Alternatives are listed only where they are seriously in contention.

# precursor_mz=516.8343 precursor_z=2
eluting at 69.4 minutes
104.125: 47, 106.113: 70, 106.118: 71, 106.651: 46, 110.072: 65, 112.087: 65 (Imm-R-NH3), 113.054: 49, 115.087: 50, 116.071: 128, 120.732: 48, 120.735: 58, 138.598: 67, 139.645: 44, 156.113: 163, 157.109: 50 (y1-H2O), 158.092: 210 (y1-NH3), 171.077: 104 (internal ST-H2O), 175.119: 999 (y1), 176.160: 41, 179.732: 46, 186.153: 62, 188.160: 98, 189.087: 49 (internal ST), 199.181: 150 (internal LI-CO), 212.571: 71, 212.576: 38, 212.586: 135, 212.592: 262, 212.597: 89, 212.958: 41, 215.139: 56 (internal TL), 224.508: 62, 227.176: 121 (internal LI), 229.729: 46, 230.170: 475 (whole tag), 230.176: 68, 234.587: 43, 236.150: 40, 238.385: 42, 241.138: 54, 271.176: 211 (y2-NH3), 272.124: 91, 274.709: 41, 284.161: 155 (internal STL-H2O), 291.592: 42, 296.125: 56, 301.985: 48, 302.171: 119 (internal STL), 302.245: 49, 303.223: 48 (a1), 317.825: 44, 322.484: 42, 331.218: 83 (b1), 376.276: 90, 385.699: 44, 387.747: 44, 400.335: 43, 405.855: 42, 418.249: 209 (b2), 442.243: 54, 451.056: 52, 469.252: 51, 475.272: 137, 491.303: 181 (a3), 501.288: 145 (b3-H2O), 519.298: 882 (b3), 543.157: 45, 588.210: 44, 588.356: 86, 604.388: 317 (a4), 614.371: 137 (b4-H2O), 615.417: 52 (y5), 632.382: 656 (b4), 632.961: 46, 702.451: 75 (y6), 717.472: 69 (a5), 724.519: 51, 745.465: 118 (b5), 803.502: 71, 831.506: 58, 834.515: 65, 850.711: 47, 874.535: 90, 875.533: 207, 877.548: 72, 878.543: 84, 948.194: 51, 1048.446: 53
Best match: (tmt)-TSTLILR (good)
Calculated mass: 1031.6542 Da | Share of listed intensity explained: 58% | Cleavages seen: 6 of 6 | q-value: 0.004 | Measured neutral mass: 1031.654 Da | Order taken from the database: none

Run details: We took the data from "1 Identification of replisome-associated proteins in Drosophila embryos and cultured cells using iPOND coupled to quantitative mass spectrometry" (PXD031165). organism=Drosophila melanogaster. Sample details: material: whole embryos; time: 3-5 h after egg laying (post-MZT); extract: iPOND streptavidin pull-down of EdU-labelled nascent chromatin; multiplexed conditions: EdU pulse and thymidine chase replicates. Proteins were subjected to digestion with trypsin. Fragmentation technique: HCD.